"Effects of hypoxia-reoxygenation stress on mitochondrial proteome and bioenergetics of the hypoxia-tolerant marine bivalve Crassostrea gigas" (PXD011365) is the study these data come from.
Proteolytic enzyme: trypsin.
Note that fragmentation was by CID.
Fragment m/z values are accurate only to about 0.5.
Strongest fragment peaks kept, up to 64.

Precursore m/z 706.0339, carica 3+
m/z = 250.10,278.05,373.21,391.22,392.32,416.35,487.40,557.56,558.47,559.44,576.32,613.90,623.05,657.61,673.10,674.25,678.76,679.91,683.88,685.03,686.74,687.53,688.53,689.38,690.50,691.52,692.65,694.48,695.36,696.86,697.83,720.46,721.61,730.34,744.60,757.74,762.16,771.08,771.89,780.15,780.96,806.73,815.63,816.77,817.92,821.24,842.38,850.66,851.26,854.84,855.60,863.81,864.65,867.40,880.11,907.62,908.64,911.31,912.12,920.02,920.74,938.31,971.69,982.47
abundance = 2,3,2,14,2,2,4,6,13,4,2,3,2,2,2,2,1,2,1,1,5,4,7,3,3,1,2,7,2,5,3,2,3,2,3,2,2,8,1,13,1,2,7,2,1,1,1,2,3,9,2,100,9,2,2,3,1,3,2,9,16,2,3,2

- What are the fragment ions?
  y(3) at 416.35, y(4) at 487.40, y(5) at 558.47, y(7) at 744.60, y(16)^2+ at 863.81, y(17)^2+ at 920.02, b(3) at 391.22, b(14)^2+ at 780.15, b(16)^2+ at 851.26, b(17)^2+ at 907.62, b(18)^2+ at 971.69, b(3) isotope at 392.32, y(5) isotope at 559.44

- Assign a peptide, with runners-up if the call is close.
  1) NYIPDELGRDAQSVAALQR (99%)

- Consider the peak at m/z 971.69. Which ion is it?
  At m/z 971.69 the ion is b(18)^2+, which denotes the first 18 residues (NYIPDELGRDAQSVAALQ), charge 2+.